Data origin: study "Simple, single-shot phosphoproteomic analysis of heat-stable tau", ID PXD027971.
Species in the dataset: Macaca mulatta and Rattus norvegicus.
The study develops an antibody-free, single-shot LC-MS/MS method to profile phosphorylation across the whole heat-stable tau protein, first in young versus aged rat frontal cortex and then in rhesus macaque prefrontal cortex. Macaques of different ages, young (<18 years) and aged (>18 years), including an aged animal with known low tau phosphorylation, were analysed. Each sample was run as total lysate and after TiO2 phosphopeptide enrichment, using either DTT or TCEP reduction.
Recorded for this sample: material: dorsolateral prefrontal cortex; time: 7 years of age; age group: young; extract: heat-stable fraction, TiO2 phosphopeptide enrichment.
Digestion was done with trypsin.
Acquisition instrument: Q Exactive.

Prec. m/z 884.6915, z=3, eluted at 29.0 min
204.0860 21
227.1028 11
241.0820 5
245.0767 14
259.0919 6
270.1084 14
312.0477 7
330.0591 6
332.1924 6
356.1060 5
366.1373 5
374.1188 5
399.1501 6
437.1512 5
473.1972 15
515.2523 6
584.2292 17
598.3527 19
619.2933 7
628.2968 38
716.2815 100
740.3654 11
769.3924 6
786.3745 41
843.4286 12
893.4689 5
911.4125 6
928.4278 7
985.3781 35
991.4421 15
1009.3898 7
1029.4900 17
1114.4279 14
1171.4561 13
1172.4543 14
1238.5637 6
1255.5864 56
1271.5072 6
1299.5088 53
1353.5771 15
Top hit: REDEGEPGDEGQPEGEGS[Phospho]QEKQGK (90%)
Modified residues: phosphorylation on S18 | Precursor error: -3.5 ppm | Cleavages seen: 6 of 23 | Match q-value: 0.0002 | Protein: Transcription elongation factor A like 5 (TCEAL5, F6XD25) | Location: 54-77 | Species: Macaca mulatta | Neutral mass: 2651.053 Da | Order not fixed by the main ion series: R1-E6, P7-D9, P13-K21, Q22-K24
What each peak is:
227.1028,int EP
245.0767,int ED
270.1084,int PGD
332.1924,y3
356.1060,int EDE-H2O
374.1188,int EDE
399.1501,int EPGD
515.2523,y10-H3PO4^2+
584.2292,int PGDEGQ
628.2968,y12-H3PO4^2+
716.2815,b6
843.4286,y8-H3PO4
985.3781,b9
1029.4900,y10-H3PO4
1114.4279,b10
1171.4561,b11
1172.4543,b11 isotope
1255.5864,y12-H3PO4
1271.5072,a12
1299.5088,b12
1353.5771,y12